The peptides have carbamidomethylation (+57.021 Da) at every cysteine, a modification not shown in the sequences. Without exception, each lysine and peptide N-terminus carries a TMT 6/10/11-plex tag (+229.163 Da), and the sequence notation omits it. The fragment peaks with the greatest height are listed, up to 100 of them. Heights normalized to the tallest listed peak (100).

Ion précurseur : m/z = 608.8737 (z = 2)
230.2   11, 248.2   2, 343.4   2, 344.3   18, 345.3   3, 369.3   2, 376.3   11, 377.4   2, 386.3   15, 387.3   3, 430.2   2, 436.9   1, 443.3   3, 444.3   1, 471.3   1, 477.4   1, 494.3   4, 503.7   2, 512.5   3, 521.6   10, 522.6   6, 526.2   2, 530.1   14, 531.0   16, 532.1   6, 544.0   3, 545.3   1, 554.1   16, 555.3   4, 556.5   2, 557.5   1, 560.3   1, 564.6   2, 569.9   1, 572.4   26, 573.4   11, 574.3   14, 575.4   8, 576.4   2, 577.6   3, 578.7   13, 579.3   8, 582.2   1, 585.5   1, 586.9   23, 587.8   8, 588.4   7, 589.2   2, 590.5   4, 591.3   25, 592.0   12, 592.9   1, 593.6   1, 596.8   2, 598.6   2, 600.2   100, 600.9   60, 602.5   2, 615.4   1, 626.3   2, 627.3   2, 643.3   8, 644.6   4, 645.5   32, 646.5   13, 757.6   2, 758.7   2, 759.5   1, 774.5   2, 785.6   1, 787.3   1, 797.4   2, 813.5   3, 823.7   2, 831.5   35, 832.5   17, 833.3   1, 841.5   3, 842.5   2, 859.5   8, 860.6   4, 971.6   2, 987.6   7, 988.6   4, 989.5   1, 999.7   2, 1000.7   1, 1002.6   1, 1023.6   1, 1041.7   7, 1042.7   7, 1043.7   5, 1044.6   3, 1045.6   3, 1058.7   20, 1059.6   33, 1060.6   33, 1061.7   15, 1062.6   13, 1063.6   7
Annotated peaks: 376.3 [y1] | 574.3 [y3] | 645.5 [y4] | 774.5 [y5] | 831.5 [y6] | 386.3 [b1] | 443.3 [b2] | 572.4 [b3] | 643.3 [b4] | 841.5 [b6] | 626.3 [b4-NH3] | 600.2 [precursor-H2O²⁺] | 377.4 [y1 M+1] | 387.3 [b1 M+1] | 444.3 [b2 M+1] | 573.4 [b3 M+1] | 646.5 [y4 M+1] | 832.5 [y6 M+1]
First choice: RGEAPTK
Assignment confidence: almost certain
Intensity explained: 36%
Bonds covered: 5 of 6
Source protein: Proliferation marker protein Ki-67 (MKI67, P46013)
Protein positions: 529-535
Measured neutral mass: 1215.733 Da

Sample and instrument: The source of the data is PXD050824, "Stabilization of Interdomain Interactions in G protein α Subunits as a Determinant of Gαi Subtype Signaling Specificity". Source species: Homo sapiens. Proteolysis was carried out with trypsin. The measurements used Orbitrap Fusion as the mass spectrometer and CID for fragmentation. Fragment masses are of low resolution, good to about 0.5 m/z.